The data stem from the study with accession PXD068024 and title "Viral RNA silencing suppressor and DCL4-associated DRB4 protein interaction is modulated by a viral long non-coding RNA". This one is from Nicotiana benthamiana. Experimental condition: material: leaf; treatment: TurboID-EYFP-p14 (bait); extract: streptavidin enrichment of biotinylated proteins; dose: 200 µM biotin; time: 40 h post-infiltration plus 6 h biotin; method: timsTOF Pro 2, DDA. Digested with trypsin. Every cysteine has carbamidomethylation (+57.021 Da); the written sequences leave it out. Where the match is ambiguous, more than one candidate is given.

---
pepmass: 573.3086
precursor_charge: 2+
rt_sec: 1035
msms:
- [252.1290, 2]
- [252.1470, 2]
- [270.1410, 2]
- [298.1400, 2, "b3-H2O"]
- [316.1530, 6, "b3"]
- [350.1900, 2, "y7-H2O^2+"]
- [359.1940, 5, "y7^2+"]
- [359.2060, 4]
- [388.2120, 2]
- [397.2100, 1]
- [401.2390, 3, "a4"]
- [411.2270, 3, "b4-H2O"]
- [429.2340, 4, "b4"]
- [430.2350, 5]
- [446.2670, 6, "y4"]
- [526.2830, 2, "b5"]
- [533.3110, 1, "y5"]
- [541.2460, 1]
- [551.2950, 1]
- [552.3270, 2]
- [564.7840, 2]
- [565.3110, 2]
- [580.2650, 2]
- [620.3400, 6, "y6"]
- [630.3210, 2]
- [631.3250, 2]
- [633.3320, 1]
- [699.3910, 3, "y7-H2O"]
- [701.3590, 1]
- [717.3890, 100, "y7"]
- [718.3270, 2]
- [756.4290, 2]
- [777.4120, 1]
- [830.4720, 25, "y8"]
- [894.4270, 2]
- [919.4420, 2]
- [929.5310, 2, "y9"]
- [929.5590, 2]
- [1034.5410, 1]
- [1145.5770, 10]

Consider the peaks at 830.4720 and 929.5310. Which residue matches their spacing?
The distance between the peaks is 99.0590, which fits the residue mass of valine (V), 99.0684.

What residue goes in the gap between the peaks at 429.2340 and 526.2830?
The peaks are 97.0490 apart, matching proline (P) with residue mass 97.0528.

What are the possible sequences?
ESVLPSSVTAR [0.99]

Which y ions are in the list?
y4, y5, y6, y7, y8 and y9.

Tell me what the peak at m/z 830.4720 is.
That's y8 at m/z 830.4720, in other words the last 8 residues (LPSSVTAR), charge 1+.

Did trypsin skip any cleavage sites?
No missed sites.

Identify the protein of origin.
transketolase (LOC104230044, A0A1U7WM95, Nicotiana sylvestris), residues 676 to 686 (other genes whose proteins hold it: 3).